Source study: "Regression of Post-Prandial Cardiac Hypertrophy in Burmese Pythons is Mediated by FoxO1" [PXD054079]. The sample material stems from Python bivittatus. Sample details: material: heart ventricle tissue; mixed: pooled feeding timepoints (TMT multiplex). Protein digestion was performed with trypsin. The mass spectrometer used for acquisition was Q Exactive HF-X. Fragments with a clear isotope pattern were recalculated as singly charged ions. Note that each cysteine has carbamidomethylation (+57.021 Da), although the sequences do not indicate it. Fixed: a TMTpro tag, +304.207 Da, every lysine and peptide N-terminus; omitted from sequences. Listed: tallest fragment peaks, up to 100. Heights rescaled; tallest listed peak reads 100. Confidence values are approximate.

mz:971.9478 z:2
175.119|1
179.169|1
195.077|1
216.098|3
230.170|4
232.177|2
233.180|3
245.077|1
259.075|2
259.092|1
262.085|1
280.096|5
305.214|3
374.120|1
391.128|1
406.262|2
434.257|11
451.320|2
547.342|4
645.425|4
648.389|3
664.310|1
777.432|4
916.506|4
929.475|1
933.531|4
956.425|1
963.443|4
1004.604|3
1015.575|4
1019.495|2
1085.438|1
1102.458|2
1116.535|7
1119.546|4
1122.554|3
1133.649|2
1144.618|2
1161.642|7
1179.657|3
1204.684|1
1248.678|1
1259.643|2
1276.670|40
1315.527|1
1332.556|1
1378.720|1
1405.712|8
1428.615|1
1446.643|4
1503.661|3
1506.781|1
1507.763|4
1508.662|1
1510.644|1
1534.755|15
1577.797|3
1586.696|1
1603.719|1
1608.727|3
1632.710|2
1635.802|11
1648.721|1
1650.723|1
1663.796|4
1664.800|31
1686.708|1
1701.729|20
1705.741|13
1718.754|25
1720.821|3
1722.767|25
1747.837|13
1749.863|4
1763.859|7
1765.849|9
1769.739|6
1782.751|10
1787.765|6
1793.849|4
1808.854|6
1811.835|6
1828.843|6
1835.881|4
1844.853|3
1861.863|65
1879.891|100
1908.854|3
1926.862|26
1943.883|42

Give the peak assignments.
280.096 → y_2
434.257 → b_1
547.342 → b_2
648.389 → b_3
777.432 → b_4
933.531 → b_5
1161.642 → b_7
1276.670 → b_8
1405.712 → b_9
1534.755 → b_10
1663.796 → b_11
216.098 → y_2-CH4SO
262.085 → y_2-H2O
391.128 → y_3-H2O
1102.458 → y_9-CH4SO
1332.556 → y_11-CH4SO
916.506 → b_5-NH3
1015.575 → b_6-NH3
1144.618 → b_7-NH3
1259.643 → b_8-NH3
406.262 → a_1
1133.649 → a_7
1248.678 → a_8
1635.802 → a_11
305.214 → tag ion

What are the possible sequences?
ELTERVEDEEEM[+15.9949]N
Probability: 99%

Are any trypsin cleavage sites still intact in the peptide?
Total missed: 1 (after R5).

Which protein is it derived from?
Myosin heavy chain, cardiac muscle isoform isoform X3 (LOC103050634, A0A9F2QWV4), residues 1011 to 1023.